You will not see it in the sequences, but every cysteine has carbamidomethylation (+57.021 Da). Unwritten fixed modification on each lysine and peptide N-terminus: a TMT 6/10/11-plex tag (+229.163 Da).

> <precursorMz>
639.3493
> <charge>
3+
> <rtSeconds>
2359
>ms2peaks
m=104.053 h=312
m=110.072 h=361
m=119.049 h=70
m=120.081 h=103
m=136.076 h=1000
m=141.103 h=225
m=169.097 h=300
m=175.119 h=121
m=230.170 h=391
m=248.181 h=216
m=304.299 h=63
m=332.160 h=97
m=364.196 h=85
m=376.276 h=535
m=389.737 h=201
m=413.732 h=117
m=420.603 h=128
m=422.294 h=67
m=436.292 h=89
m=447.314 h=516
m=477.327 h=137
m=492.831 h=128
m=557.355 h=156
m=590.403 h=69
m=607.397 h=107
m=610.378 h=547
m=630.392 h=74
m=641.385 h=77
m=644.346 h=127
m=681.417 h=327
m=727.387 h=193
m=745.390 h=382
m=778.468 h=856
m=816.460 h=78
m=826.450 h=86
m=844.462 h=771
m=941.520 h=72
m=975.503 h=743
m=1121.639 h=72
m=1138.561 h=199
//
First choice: PTSETVMYPAYAK, 99%
Modifications: only the fixed ones
Theoretical neutral mass: 1915.0167 Da
Cleavages seen: 9 of 12
Annotated peaks: imm M (104.053); imm Y (136.076); int. PA-CO (141.103); int. PA (169.097); cleaved tag (230.170); int. YPA (332.160); y1 (376.276); y5++ (389.737); y2 (447.314); y3 (610.378); b4 (644.346); y4 (681.417); b5-H2O (727.387); b5 (745.390); y5 (778.468); b6-H2O (826.450); b6 (844.462); b7 (975.503); b8 (1138.561)

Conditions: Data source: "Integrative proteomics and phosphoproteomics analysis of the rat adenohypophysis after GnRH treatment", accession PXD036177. The biological source of the sample is Rattus norvegicus. Sample conditions: material: adenohypophysis; multiplexed conditions: negative control and GnRH (gonadorelin) treated. The proteins were cleaved with trypsin. Spectra were acquired by HCD fragmentation; the instrument was Q Exactive HF.